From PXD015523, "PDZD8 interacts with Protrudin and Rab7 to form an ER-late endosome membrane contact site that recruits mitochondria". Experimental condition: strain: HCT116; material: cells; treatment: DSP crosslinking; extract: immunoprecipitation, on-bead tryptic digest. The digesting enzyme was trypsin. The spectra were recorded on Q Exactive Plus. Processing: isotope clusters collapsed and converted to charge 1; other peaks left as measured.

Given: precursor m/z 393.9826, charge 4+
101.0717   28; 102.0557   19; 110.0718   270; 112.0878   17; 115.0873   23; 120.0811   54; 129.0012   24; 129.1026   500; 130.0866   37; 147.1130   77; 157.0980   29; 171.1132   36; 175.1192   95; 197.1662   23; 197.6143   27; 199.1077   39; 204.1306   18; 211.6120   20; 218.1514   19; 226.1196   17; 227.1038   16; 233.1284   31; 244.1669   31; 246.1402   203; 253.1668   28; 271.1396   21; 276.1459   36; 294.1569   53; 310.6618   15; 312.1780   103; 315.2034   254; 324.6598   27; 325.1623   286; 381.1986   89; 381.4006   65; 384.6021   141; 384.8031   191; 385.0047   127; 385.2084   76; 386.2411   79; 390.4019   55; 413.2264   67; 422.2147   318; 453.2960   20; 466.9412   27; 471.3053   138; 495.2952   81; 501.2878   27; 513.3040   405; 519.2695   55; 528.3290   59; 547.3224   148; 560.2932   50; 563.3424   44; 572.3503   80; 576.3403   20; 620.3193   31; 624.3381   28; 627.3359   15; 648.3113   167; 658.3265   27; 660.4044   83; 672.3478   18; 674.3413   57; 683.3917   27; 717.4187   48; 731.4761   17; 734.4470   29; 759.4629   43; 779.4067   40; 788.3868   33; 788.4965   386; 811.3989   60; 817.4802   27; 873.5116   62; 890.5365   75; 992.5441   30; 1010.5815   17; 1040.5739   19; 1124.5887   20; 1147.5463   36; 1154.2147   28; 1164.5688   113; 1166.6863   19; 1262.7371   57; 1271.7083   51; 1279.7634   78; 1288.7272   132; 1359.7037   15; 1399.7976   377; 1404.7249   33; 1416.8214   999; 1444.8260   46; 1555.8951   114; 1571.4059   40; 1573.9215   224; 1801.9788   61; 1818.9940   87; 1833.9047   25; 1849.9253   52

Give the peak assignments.
147.1130 [y1+] | 244.1669 [y2+] | 471.3053 [y4+] | 572.3503 [y5+] | 1010.5815 [y9+] | 1166.6863 [y10+] | 1279.7634 [y11+] | 1416.8214 [y12+] | 157.0980 [b2+] | 294.1569 [b3+] | 563.3424 [b5+] | 660.4044 [b6+] | 759.4629 [b7+] | 873.5116 [b8+] | 501.2878 [b9++] | 130.0866 [y1-NH3+] | 453.2960 [y4-H2O+] | 683.3917 [y6-NH3+] | 1262.7371 [y11-NH3+] | 1399.7976 [y12-NH3+] | 276.1459 [b3-H2O+] | 129.1026 [a2+] | 101.0717 [immonium Q] | 110.0718 [immonium H] | 112.0878 [immonium R-NH3]

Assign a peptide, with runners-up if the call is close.
GVHLRPVNQTARPK
Posterior probability: 0.99
Alternative assignments: none found